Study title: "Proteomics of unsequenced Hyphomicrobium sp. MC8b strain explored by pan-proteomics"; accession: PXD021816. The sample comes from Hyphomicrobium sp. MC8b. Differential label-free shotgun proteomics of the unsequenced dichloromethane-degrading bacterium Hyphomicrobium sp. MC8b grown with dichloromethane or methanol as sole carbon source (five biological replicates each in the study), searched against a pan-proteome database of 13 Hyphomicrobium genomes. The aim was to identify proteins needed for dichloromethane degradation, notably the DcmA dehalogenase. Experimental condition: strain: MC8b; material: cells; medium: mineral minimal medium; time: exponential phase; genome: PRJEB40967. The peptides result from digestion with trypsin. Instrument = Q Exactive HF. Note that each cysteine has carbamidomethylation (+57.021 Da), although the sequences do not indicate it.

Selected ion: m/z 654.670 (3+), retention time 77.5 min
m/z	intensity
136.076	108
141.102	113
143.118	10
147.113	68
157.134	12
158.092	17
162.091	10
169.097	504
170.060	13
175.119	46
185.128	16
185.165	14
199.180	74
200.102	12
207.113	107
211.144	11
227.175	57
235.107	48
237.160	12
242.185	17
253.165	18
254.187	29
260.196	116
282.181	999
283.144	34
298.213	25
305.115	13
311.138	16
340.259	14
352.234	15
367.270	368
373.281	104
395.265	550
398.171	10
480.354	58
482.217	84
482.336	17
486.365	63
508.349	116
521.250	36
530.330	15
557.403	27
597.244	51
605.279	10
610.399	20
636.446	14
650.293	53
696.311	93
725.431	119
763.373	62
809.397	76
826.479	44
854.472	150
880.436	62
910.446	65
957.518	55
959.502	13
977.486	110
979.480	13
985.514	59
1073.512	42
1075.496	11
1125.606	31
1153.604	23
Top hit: IRVLQDEMPAIVDCFR (99%)
Modifications: only the fixed ones
Chemical formula: C85H140N24O25S2
Monoisotopic mass: 1960.9863 Da
Explained intensity: 21%
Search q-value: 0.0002
Protein: Aminobutyraldehyde dehydrogenase (SAMN04488557_2568, A0A1I7NL48)
Residues: 95-110
Residues the ladder does not order: I1-Q5, C14-F15
Interpreted peaks: 175.119 y1; 482.217 y3; 597.244 y4; 696.311 y5; 809.397 y6; 880.436 y7; 977.486 y8; 610.399 b5; 725.431 b6; 854.472 b7; 985.514 b8; 1153.604 b10; 158.092 y1-NH3; 253.165 b2-NH3; 352.234 b3-NH3; 826.479 a7; 957.518 a8; 1125.606 a10